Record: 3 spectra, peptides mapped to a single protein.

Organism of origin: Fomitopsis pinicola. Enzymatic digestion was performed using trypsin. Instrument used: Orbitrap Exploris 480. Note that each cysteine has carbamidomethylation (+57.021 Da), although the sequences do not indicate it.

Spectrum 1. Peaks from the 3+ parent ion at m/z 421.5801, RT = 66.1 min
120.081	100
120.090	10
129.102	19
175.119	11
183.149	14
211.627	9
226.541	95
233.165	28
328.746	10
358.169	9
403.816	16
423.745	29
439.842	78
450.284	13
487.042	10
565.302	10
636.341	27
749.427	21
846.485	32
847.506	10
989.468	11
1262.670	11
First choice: FLGVPLADFKR - near certain, 99%
Peak assignments: 120.081: F immonium, 846.485: y7, 423.745: y7²⁺, 233.165: a2, 636.341: y5, 749.427: y6, 450.284: y3, 175.119: y1, 565.302: y4

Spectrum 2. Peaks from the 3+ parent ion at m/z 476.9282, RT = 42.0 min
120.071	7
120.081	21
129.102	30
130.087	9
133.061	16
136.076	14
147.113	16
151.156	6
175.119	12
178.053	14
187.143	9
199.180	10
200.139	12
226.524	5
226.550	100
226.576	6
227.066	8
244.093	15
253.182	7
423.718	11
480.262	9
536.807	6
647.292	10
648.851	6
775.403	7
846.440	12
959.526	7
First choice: DQLLLAKEDVER - near certain, 99%
Peak assignments: 244.093: b2, 846.440: y7, 175.119: y1, 423.718: y7²⁺, 647.292: y5, 480.262: y8²⁺, 227.066: b2-NH3, 775.403: y6, 959.526: y8, 648.851: y11-NH3²⁺, 536.807: y9²⁺

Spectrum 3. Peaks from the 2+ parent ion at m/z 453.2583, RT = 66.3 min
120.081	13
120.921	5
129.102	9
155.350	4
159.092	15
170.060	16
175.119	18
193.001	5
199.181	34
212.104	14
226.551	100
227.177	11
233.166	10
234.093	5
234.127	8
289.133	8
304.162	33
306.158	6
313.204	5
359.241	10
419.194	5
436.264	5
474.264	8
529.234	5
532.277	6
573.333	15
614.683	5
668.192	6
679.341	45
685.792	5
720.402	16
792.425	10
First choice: LLFLDER - near certain, 99%
Peak assignments: 679.341: y5, 199.181: a2, 304.162: y2, 175.119: y1, 120.081: F immonium, 227.177: b2, 792.425: y6, 532.277: y4, 419.194: y3

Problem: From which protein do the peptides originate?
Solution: Myosin 5 (FOMPIDRAFT_100965, S8DW45, Fomitopsis schrenkii).